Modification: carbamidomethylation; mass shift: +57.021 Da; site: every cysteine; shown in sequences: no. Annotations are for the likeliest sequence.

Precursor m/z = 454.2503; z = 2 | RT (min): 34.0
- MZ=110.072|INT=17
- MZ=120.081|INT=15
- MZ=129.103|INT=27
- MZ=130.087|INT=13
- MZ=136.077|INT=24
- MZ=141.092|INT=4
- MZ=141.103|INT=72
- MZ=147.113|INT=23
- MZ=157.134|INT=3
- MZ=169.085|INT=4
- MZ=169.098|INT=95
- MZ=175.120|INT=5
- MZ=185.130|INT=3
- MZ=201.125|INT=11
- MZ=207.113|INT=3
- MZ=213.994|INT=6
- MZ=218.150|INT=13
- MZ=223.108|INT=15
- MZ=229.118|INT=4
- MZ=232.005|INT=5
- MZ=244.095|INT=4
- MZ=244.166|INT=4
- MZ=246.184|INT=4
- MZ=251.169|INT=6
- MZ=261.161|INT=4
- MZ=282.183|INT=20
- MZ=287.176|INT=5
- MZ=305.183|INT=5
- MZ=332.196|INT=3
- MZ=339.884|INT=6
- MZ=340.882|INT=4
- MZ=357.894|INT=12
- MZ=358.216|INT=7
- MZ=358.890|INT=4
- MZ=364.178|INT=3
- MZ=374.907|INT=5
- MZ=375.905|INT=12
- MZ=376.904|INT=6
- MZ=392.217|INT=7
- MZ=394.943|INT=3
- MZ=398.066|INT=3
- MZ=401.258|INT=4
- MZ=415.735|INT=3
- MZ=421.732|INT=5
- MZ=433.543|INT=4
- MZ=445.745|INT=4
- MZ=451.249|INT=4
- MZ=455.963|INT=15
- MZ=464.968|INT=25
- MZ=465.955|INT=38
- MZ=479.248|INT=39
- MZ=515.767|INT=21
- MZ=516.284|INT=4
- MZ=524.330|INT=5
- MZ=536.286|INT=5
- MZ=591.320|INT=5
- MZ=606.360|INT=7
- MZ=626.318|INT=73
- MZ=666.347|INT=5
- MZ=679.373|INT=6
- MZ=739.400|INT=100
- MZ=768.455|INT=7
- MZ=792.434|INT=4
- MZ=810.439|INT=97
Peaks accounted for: 120.081 -> immonium F, 129.103 -> y1-H2O+, 130.087 -> y1-NH3+, 141.103 -> a2+, 147.113 -> y1+, 157.134 -> AL-CO internal, 169.098 -> b2+, 185.130 -> AL internal, 201.125 -> y2-NH3+, 218.150 -> y2+, 261.161 -> LF internal, 282.183 -> b3+, 305.183 -> y3+, 332.196 -> ALF internal, 392.217 -> y4+, 479.248 -> y5+, 516.284 -> b5+, 626.318 -> y6+, 739.400 -> y7+, 792.434 -> y8-H2O+, 810.439 -> y8+
Call: PALFSSSAK (99%)
Matched intensity: 65%
Organism: Homo sapiens
Residues whose order the peaks leave open: none

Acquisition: The sample was prepared from Homo sapiens. Enzyme used for proteolysis: trypsin. Fragmentation method: HCD.